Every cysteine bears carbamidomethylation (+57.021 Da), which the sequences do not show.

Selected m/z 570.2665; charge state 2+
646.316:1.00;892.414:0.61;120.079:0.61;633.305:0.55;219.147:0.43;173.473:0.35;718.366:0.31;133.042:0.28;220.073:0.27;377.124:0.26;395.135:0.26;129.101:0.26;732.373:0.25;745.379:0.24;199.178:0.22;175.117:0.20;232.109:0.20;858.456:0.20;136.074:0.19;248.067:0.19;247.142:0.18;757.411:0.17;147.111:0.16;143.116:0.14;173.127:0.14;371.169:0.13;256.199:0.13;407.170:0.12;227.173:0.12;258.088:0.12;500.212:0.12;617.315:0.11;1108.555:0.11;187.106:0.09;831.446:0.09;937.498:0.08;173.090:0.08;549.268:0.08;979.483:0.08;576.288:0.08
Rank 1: CSFVPCIEK, almost certain
PTMs: only the fixed ones
Theoretical neutral mass: 1138.5151 Da
Precursor error: +2.9 ppm
Matched intensity: 43%
Bonds covered: 6 of 8
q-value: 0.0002
Order not fixed by the main ion series: C6-E8
Assignments:
646.316:1.00 "y5";892.414:0.61 "?";120.079:0.61 "Imm-F";633.305:0.55 "?";219.147:0.43 "?";173.473:0.35 "?";718.366:0.31 "?";133.042:0.28 "a1";220.073:0.27 "a2";377.124:0.26 "b3-H2O";395.135:0.26 "b3";129.101:0.26 "y1-H2O";732.373:0.25 "?";745.379:0.24 "y6";199.178:0.22 "?";175.117:0.20 "?";232.109:0.20 "?";858.456:0.20 "?";136.074:0.19 "?";248.067:0.19 "b2";247.142:0.18 "?";757.411:0.17 "?";147.111:0.16 "y1";143.116:0.14 "?";173.127:0.14 "?";371.169:0.13 "int. PCI";256.199:0.13 "?";407.170:0.12 "?";227.173:0.12 "?";258.088:0.12 "?";500.212:0.12 "int. PCIE";617.315:0.11 "?";1108.555:0.11 "?";187.106:0.09 "?";831.446:0.09 "?";937.498:0.08 "?";173.090:0.08 "?";549.268:0.08 "y4";979.483:0.08 "y8";576.288:0.08 "?"

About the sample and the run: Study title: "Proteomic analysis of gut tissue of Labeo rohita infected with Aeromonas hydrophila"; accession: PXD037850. Taxon: Labeo rohita. Experimental condition: material: intestine tissue; treatment: vehicle (PBS injection); time: 48 hours post infection. Proteins were cut into peptides with trypsin. The spectra come from Orbitrap Fusion, and fragmentation was by HCD.